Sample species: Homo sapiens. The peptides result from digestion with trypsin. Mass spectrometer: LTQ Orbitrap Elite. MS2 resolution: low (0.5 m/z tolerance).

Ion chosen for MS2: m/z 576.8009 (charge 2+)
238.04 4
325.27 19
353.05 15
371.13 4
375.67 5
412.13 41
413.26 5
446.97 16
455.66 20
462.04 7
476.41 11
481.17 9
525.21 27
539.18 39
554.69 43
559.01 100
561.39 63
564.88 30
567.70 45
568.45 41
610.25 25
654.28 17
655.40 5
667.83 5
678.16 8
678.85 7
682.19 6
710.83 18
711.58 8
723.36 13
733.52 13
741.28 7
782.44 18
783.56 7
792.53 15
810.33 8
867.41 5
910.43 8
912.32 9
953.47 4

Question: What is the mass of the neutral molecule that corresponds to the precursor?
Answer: That works out to 1151.587 Da: (m/z − 1.00728) × 2.

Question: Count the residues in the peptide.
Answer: Peptide length = 10 residues.

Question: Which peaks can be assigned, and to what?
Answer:
238.04  y2
325.27  y3
412.13  y4
525.21  y5
654.28  y6
782.44  y7
910.43  y8
455.66  y8^2
371.13  b3
741.28  b6
353.05  b3-18
481.17  b4-18
610.25  b5-18
723.36  b6-18
810.33  b7-18
567.70  prec-18^2
413.26  y4 isotope
655.40  y6 isotope
783.56  y7 isotope

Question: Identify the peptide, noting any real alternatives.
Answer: EIQQELSSGR[+6.0201]
Confidence in the match: very strong, 99%

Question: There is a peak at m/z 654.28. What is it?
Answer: The peak at m/z 654.28 is y6: the last 6 residues (ELSSGR), charge 1+.

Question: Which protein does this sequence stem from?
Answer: Protein SON (SON, P18583), residues 19 to 28.

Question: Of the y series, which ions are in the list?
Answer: y2, y3, y4, y5, y6, y7 and y8.

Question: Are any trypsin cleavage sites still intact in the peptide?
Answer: No.